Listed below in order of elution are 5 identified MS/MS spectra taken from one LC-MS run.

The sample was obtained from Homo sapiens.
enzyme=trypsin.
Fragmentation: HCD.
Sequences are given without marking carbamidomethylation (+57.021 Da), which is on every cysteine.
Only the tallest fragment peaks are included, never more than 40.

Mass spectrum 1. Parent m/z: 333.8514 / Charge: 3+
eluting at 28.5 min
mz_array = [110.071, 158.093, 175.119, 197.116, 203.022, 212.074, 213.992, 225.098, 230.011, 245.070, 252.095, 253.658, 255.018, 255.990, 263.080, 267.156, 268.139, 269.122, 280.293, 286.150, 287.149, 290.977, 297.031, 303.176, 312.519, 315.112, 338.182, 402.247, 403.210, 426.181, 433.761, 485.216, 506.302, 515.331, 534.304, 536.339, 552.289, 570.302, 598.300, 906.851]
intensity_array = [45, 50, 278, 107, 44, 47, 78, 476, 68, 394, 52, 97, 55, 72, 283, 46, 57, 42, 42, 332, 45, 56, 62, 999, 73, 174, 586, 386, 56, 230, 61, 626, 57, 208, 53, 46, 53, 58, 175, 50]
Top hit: SHIM(ox)LVQR (near certain)
Ion assignments: 175.119 -> y1, 303.176 -> y2, 402.247 -> y3, 515.331 -> y4, 225.098 -> b2, 338.182 -> b3, 485.216 -> b4, 598.300 -> b5, 158.093 -> y1-NH3, 286.150 -> y2-NH3, 534.304 -> b5-CH4SO, 570.302 -> a5, 312.519 -> p-CH4SO+++, 110.071 -> immonium H

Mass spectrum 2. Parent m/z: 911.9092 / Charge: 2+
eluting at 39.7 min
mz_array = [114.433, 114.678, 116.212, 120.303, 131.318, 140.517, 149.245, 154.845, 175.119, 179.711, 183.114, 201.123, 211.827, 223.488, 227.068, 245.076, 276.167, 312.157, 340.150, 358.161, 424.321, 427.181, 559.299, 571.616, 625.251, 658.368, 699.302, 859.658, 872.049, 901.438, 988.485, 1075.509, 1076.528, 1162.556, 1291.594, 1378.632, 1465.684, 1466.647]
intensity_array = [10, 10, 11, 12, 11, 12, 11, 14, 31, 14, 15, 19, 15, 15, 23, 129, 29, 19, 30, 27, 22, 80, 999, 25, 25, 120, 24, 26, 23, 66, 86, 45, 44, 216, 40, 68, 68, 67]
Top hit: EDLSSESSSNEVPWTR (near certain)
Ion assignments: 175.119 -> y1, 276.167 -> y2, 559.299 -> y4, 658.368 -> y5, 988.485 -> y8, 1075.509 -> y9, 1162.556 -> y10, 1291.594 -> y11, 1378.632 -> y12, 245.076 -> b2, 358.161 -> b3, 227.068 -> b2-H2O, 340.150 -> b3-H2O, 427.181 -> b4-H2O, 183.114 -> internal-LS-H2O, 201.123 -> internal-LS

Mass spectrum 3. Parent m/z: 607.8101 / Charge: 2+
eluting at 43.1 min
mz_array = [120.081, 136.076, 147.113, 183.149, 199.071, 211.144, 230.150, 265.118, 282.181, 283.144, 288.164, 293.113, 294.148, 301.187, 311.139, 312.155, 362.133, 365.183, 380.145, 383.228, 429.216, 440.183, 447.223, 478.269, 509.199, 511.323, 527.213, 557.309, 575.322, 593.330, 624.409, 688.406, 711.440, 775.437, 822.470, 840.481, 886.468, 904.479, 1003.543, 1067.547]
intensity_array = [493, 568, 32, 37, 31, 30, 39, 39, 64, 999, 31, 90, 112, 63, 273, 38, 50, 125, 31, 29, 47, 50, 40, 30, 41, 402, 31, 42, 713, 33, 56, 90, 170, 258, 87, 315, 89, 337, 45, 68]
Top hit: FYESLPLAM(ox)K (near certain)
Ion assignments: 147.113 -> y1, 294.148 -> y2, 365.183 -> y3, 478.269 -> y4, 575.322 -> y5, 288.164 -> y5++, 688.406 -> y6, 775.437 -> y7, 904.479 -> y8, 1067.547 -> y9, 311.139 -> b2, 440.183 -> b3, 527.213 -> b4, 230.150 -> y2-CH4SO, 301.187 -> y3-CH4SO, 511.323 -> y5-CH4SO, 624.409 -> y6-CH4SO, 711.440 -> y7-CH4SO, 840.481 -> y8-CH4SO, 886.468 -> y8-H2O, 1003.543 -> y9-CH4SO, 509.199 -> b4-H2O, 283.144 -> a2, 183.149 -> internal-LP-CO, 211.144 -> internal-LP, 265.118 -> internal-YE-CO, 282.181 -> internal-PLA, 293.113 -> internal-YE, 362.133 -> internal-YES-H2O, 380.145 -> internal-YES, 429.216 -> internal-PLAM(ox), 120.081 -> immonium F, 136.076 -> immonium Y

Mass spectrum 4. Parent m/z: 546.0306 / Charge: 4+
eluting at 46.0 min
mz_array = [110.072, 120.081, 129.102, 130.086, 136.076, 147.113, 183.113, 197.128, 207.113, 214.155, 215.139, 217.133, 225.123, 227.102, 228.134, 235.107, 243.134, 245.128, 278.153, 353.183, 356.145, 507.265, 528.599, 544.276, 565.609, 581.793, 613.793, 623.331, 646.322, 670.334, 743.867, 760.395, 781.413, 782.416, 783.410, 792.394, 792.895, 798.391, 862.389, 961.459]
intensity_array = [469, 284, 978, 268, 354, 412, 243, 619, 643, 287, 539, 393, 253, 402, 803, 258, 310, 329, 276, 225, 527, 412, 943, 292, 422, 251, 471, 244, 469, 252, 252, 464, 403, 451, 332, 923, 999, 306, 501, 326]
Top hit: AGVQLEPFLHQVGGHM(ox)SVMK (very likely)
Ion assignments: 147.113 -> y1, 278.153 -> y2, 862.389 -> y8, 961.459 -> y9, 613.793 -> y11++, 670.334 -> y12++, 743.867 -> y13++, 792.394 -> y14++, 528.599 -> y14+++, 228.134 -> b3, 129.102 -> y1-H2O, 130.086 -> y1-NH3, 798.391 -> y8-CH4SO, 581.793 -> y11-CH4SO++, 760.395 -> y14-CH4SO++, 623.331 -> internal-PFLHQ, 110.072 -> immonium H, 120.081 -> immonium F, 792.895 -> y14++ 13C

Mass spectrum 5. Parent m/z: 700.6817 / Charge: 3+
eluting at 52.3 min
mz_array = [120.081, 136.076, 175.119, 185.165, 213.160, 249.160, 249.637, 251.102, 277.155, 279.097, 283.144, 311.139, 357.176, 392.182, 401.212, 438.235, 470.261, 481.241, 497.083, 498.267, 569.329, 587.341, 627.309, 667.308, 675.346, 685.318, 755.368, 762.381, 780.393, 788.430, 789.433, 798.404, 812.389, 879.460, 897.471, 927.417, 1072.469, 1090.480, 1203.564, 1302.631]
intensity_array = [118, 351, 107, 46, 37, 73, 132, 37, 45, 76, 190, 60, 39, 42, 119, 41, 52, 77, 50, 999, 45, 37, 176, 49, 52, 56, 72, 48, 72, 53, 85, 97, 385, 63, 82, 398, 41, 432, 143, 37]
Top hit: FYSSSLLVIYDGQEPPER (near certain)
Ion assignments: 175.119 -> y1, 401.212 -> y3, 498.267 -> y4, 249.637 -> y4++, 627.309 -> y5, 755.368 -> y6, 812.389 -> y7, 927.417 -> y8, 1090.480 -> y9, 1203.564 -> y10, 1302.631 -> y11, 311.139 -> b2, 685.318 -> b6, 798.404 -> b7, 897.471 -> b8, 481.241 -> y4-NH3, 1072.469 -> y9-H2O, 667.308 -> b6-H2O, 780.393 -> b7-H2O, 879.460 -> b8-H2O, 283.144 -> a2, 185.165 -> internal-LV-CO, 213.160 -> internal-LV, 249.160 -> internal-IY-CO, 251.102 -> internal-YS, 277.155 -> internal-IY, 279.097 -> internal-YD, 392.182 -> internal-IYD, 120.081 -> immonium F, 136.076 -> immonium Y